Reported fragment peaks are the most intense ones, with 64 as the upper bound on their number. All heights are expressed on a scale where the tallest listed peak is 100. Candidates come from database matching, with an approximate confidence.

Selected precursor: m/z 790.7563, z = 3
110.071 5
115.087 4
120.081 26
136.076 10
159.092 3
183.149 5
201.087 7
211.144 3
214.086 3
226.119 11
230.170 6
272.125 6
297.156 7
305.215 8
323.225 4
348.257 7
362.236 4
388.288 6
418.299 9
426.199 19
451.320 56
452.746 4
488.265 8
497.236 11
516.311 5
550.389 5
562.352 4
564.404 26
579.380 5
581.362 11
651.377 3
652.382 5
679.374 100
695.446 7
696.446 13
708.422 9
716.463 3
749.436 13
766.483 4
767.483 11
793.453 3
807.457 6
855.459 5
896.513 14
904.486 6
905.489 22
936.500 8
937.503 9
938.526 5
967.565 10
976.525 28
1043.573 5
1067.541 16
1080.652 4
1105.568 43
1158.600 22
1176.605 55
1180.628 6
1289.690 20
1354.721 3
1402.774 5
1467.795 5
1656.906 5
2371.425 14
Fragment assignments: immonium F 120.081 | tag ion 305.215 | b1 418.299 | y1 451.320 | y2-NH3 562.352 | y2 579.380 | y3 708.422 | b4 749.436 | y4 855.459 | b5 896.513 | y5-CH4SO 938.526 | b6 1043.573 | b7 1158.600
Proposed peptide: [TMTpro]-ITTEFFDPLFM[Oxidation]EQK[TMTpro] [0.99]
Mods: a TMTpro tag on the N-terminus, oxidation on M11 and a TMTpro tag on K14 | Elemental formula: C98[13C]14H170N18[15N]4O31S | Theoretical neutral mass: 2369.2474 Da | Precursor mass error: -0.1 ppm | Share of listed intensity explained: 23% | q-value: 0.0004 | Source protein: Claudin 10 (Predicted), isoform CRA_a (Cldn10, A6HUG9) | Protein positions: 197-210 | Taxon: Rattus norvegicus

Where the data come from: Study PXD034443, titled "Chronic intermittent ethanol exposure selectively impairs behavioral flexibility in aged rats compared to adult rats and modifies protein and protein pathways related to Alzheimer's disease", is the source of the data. This sample is of Rattus norvegicus origin. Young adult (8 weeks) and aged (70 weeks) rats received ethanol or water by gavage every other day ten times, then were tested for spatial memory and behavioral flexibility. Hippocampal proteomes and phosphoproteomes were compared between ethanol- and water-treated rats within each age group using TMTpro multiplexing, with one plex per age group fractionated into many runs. Proteolysis was carried out with trypsin. Spectrometer: Q Exactive HF.